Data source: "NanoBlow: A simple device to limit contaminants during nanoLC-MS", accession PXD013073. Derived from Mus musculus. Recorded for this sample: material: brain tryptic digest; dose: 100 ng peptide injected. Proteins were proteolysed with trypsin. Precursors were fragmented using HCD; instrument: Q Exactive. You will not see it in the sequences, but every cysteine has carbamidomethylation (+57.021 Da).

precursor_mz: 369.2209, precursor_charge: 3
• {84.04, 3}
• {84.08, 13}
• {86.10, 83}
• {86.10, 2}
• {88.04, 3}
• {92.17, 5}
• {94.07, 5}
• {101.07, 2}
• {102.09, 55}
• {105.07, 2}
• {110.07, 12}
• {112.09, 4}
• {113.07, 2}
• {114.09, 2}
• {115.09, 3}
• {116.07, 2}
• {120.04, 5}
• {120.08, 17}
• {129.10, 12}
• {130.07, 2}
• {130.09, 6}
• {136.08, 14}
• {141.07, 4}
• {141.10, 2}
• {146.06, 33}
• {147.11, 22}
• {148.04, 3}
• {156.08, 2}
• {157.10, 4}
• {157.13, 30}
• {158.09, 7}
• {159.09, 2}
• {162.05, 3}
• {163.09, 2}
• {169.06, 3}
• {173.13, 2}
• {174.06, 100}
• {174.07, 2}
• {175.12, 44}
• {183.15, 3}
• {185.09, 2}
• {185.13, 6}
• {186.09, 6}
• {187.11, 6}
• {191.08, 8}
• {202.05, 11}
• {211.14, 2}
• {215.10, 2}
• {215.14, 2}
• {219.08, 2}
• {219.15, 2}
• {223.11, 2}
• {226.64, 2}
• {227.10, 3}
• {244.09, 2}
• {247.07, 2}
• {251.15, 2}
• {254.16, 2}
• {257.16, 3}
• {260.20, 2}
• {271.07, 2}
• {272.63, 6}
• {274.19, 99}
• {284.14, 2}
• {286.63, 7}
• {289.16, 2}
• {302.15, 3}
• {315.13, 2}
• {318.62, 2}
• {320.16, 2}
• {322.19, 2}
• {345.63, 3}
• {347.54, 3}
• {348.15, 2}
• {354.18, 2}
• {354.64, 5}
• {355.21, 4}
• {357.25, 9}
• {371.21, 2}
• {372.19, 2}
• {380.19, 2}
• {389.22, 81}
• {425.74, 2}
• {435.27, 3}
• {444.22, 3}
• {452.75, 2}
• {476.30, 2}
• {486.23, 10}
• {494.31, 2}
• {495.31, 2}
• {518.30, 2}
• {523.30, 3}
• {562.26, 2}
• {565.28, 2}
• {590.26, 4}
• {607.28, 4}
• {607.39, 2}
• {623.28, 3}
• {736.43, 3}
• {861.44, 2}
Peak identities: 147.11 -> y1 +K; 260.20 -> y2 +I; 357.25 -> y3 +P; 494.31 -> y4 +H; 607.39 -> y5 +L; 736.43 -> y6 +E; 425.74 -> y7(2+) +N; 185.13 -> b2 +AL; 129.10 -> y1-H2O; 130.09 -> y1-NH3; 476.30 -> y4-H2O; 452.75 -> y8-NH3(2+); 157.13 -> a2; 315.13 -> internal ANE; 380.19 -> internal ELH; 84.04 -> immonium E-H2O; 84.08 -> immonium K-NH3; 86.10 -> immonium L/I; 110.07 -> immonium H
Likeliest peptide: ALANELHPIK, probability 99%
Mods: none; Share of listed intensity explained: 24%; Bonds covered: 8 of 9; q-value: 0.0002; From protein: Apical junction component 1 homolog (Ajm1, A2AJA9); Location: 141-150; Observed mass: 1104.641 Da; Stretches of unproven order: A1-L2